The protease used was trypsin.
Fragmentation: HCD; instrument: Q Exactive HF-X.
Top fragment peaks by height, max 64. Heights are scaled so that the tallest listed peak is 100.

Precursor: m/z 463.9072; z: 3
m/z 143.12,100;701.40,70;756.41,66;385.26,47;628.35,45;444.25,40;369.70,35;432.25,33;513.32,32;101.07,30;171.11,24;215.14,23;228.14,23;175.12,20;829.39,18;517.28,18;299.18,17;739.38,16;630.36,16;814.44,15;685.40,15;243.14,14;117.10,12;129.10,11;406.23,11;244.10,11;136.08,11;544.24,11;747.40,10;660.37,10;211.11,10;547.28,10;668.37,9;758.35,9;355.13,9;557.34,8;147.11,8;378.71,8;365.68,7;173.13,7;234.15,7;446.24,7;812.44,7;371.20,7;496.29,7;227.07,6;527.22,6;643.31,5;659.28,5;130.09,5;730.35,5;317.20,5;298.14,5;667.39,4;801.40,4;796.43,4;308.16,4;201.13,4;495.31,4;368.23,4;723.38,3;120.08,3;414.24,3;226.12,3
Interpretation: DKEGNVSLDPTSK
Confidence in the match: 0.90
Formula: C57H96N16O24 | Monoisotopic mass: 1388.6783 Da | Mass error: +15.4 ppm | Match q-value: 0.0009 | Protein match: YlxR family protein (KII88_00890, A0AB35FWX8) | Protein's organism: Leuconostoc gelidum | Neutral mass: 1388.700 Da | Order not fixed by the main ion series: D1-N5, P10-T11
Peak assignments:
y1 147.11
y2 234.15
y4 432.25
y5 547.28
y6 660.37
y7 747.40
b5 544.24
b6 643.31
b7 730.35
b7 2+ 365.68
y1-H2O 129.10
y1-NH3 130.09
y4-H2O 414.24
b2-H2O 226.12
b5-NH3 527.22
Probably mixed in: VQALAEAAR, 2+, precursor 464.77. Ions: y1 175.12, b2 228.14, b3 299.18, y3 317.20, y4 446.24, y5 517.28, y6 630.36, y7 701.40